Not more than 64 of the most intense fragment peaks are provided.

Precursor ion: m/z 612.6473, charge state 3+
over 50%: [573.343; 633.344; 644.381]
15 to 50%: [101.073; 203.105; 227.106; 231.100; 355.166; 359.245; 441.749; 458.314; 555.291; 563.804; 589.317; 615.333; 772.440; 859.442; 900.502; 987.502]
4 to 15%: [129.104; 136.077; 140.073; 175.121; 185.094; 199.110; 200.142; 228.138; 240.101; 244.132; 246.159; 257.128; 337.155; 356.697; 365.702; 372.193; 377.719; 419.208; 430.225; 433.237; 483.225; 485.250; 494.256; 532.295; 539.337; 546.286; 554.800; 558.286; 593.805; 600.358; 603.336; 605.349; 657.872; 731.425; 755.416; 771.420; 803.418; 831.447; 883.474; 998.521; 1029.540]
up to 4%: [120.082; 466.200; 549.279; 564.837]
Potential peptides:
1. TEGSM[Oxidation]DAGNLLKPM[Oxidation]LAR	probable, 90%
PTMs: oxidation on M5 and oxidation on M14
Precursor mass error: +15.4 ppm
Matched intensity: 15%
Bond coverage: 8 of 16
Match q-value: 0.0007
Order not fixed by the main ion series: T1-E2, G3-M5, G8-K12, P13-M14
Interpreted peaks: 175.121: y1 | 203.105: a2 | 231.100: b2 | 246.159: y2 | 359.245: y3 | 539.337: y5-CH4SO | 564.837: y10++ | 600.358: y11++ | 603.336: y5 | 657.872: y12++ | 771.420: y15-CH4SO++ | 803.418: y15++

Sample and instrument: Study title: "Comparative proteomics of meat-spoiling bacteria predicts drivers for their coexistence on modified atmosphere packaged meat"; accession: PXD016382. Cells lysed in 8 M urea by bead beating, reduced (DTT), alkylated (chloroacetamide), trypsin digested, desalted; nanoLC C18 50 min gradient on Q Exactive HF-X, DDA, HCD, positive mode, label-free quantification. Conditions of this sample: material: bacterial cells; medium: meat simulation medium; time: exponential growth phase. Digestion enzyme: trypsin. Acquisition details: instrument Q Exactive HF-X, fragmentation HCD.